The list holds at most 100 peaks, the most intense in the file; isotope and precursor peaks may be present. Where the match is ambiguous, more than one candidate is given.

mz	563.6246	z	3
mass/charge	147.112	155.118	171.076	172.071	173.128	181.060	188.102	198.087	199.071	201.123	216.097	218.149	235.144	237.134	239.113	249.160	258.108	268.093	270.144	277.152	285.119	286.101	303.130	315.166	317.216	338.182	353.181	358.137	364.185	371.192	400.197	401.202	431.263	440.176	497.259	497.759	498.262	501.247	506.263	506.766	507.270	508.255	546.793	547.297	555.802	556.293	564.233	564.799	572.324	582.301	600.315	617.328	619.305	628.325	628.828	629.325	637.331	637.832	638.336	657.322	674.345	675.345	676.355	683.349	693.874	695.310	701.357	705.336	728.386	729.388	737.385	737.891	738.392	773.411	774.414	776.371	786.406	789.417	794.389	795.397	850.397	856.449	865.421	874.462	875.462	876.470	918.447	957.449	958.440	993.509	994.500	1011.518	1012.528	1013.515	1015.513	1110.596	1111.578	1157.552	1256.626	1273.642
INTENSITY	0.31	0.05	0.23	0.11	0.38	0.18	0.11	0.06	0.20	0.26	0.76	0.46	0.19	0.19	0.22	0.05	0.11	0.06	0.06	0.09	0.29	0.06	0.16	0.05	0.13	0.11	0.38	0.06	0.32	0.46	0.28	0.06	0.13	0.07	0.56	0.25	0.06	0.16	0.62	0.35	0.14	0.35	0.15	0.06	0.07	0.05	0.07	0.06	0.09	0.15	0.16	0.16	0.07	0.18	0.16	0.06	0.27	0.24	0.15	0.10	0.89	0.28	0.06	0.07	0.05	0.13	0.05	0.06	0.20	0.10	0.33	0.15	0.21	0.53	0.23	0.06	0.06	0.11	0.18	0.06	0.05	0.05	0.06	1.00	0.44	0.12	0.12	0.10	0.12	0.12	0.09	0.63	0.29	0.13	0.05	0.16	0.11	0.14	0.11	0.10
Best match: TNSIYVHTVGGENVAK - 99%
Modified residues: none | Formula: C73H117N21O25 | Precursor error: -0.6 ppm | Intensity explained: 76% | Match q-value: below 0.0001 | Protein match: Pyruvate kinase (B9G79_08650, A0A1Z3N867) | Location: 463-478 | Protein's organism: Bdellovibrio bacteriovorus | Observed mass: 1687.852 Da | Order taken from the database: T1-N2, G11-E12
Identified fragments: y1 at 147.112; y2 at 218.149; y3 at 317.216; y4 at 431.263; y6 at 617.328; y7 at 674.345; y8 at 773.411; y9 at 874.462; y10 at 1011.518; y10^2 at 506.263; y11 at 1110.596; y11^2 at 555.802; y12 at 1273.642; y12^2 at 637.331; y13^2 at 693.874; y14^2 at 737.385; b2 at 216.097; b3 at 303.130; b9 at 1015.513; b9^2 at 508.255; y2-NH3 at 201.123; y7-NH3 at 657.322; y9-H2O at 856.449; y10-H2O at 993.509; y10-NH3 at 994.500; y10-H2O^2 at 497.259; y11-H2O^2 at 546.793; y12-NH3 at 1256.626; y12-H2O^2 at 628.325; y14-H2O^2 at 728.386; b2-H2O at 198.087; b2-NH3 at 199.071; b3-H2O at 285.119; b3-NH3 at 286.101; a2 at 188.102; internal VH at 237.134; internal HT at 239.113; internal IY-CO at 249.160; internal IY at 277.152; internal NSI at 315.166; internal VHT at 338.182; internal GGEN at 358.137; internal SIY at 364.185; internal YVH at 400.197; internal YVHT at 501.247; internal YVH iso1 at 401.202; y10-H2O^2 iso1 at 497.759; y10-H2O^2 iso2 at 498.262; y10^2 iso1 at 506.766; y10^2 iso2 at 507.270; y11-H2O^2 iso1 at 547.297; y12-H2O^2 iso1 at 628.828; y12-H2O^2 iso2 at 629.325; y12^2 iso1 at 637.832; y12^2 iso2 at 638.336; y7 iso1 at 675.345; y14^2 iso1 at 737.891; y14^2 iso2 at 738.392; y8 iso1 at 774.414; y9 iso1 at 875.462; y9 iso2 at 876.470; y10 iso1 at 1012.528

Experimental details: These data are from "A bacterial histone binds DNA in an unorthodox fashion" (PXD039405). Protein digestion was performed with trypsin. MS2 fragmentation method: HCD.